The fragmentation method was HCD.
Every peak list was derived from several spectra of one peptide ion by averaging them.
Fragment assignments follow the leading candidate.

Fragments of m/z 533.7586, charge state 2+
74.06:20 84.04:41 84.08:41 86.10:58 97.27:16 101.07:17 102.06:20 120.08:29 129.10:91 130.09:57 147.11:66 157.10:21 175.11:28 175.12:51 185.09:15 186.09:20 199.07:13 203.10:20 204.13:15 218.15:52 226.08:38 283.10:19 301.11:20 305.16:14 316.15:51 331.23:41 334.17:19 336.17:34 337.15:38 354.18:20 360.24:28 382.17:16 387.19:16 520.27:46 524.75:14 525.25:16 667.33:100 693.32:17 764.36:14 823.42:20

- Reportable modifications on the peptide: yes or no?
  Yes, namely carbamidomethylation on C6.

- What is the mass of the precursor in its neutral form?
  From (m/z − 1.00728) × 2 we get 1065.503 Da.

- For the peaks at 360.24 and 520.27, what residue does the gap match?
  The gap amounts to 160.03; the matching residue is cysteine (C) with carbamidomethylation at residue mass 160.03.

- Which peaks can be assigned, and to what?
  [(667.33, "y5"), (175.12, "y1"), (520.27, "y4"), (84.04, "immonium E-H2O"), (84.08, "immonium K-NH3"), (226.08, "b2-H2O"), (120.08, "immonium F"), (360.24, "y3"), (823.42, "y7"), (301.11, "b3"), (102.06, "a1"), (334.17, "y5++"), (283.10, "b3-H2O"), (525.25, "precursor-H2O++ 13C"), (382.17, "b4-H2O"), (524.75, "precursor-H2O++")]

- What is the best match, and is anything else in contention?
  ENGVFC[Carbamidomethyl]GKR, firm

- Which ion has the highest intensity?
  The peak at m/z 667.33 is assigned to y5, which represents the last 5 residues (FCGKR), charge 1+.

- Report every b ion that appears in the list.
  b3.

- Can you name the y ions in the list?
  y1, y3, y4, y5 and y7.

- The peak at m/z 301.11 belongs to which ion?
  m/z 301.11 represents b3, namely the first 3 residues (ENG), charge 1+.